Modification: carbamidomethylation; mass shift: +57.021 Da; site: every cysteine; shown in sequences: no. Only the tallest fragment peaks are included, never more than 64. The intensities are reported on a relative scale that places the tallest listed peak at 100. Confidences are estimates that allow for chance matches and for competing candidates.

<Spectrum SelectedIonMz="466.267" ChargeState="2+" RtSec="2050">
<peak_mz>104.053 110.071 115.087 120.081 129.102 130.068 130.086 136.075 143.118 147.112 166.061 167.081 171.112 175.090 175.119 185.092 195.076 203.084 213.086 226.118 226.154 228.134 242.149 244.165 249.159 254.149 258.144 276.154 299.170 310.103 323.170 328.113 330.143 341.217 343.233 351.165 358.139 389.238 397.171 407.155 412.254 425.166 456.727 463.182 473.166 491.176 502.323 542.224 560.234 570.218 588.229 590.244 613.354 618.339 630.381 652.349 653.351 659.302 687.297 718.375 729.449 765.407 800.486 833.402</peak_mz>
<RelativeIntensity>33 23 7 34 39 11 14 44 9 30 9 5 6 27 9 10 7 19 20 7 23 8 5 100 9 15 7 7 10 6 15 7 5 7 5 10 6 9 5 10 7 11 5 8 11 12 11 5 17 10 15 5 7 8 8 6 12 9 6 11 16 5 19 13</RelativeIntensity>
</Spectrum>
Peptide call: MAVQLLEK
Reliability: high, 99%
Formula: C41H74N10O12S
Explained intensity: 31%
Bonds covered: 7 of 7
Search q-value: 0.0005
Taxon: Bos taurus
Measured neutral mass: 930.519 Da
Specificity: one end was not made by the enzyme
Marked peaks: 129.102: y1-H2O, 104.053: M immonium, 147.112: y1, 175.090: a2, 203.084: b2, 800.486: y7, 729.449: y6, 130.086: y1-NH3, 502.323: y4, 299.170: int. AVQ, 389.238: y3, 630.381: y5, 258.144: y2-H2O, 341.217: int. VQL, 412.254: int. AVQL, 276.154: y2, 613.354: y5-NH3

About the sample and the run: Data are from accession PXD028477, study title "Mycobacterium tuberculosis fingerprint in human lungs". The study covers Homo sapiens and Mycobacterium tuberculosis H37Rv. Proof-of-concept study testing whether pulmonary tuberculosis can be diagnosed from exhaled breath condensate (EBC) by detecting Mycobacterium tuberculosis lipids, lipoarabinomannan and proteins. Label-free proteomics compared individual EBCs from smear-positive adult TB patients and culture- or smear-positive children with healthy adults, healthy children and adults with bacterial pneumonia, and followed some children during anti-TB treatment. Recorded for this sample: material: exhaled breath condensate; extract: total protein, trypsin digest. Digestion was done with trypsin. Acquisition instrument: Q Exactive HF-X.